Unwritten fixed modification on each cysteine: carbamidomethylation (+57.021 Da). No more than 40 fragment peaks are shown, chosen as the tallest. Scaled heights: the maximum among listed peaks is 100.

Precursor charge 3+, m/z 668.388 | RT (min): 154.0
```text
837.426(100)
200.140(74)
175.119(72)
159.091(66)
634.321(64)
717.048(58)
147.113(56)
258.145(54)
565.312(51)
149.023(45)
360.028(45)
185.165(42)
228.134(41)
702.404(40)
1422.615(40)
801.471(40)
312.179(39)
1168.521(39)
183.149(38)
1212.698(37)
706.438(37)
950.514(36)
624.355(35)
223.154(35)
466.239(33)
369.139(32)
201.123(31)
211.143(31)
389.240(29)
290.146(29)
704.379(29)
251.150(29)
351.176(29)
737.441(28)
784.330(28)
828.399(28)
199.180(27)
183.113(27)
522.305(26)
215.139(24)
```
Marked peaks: 147.11 is y1 +K; 389.24 is y3 +IE; 702.40 is y6 +EAI; 801.47 is y7 +V; 228.13 is b2 +LN; 466.24 is b4 +TH; 565.31 is b5 +V; 258.15 is y2-H2O; 200.14 is a2; 159.09 is Imm-W
Call: LNTHVKPLIWVEAIIEK (0.90)
PTMs: none | Formula: C95H155N23O24 | Matched intensity: 29% | Backbone bonds with an ion: 7 of 16 | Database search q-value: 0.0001 | Measured neutral mass: 2002.142 Da | Order not shown by the fragments: L1-N2, T3-H4, K6-W10, E12-I14, I15-E16

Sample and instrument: Sample source (organism): Schistosoma mansoni. Adult worms perfused from mice at 45 days, fixed in RNAlater, microdissected; sonicated, RapiGest denaturation, reduction/alkylation, trypsin digestion; nano-LC-MS/MS DDA on Q Exactive HF, Orbitrap Fusion (CID/HCD) or Q Exactive (geLC). Sample conditions: material: male head; time: adult, 45 days after mouse infection; sex: male. The sample was digested using trypsin.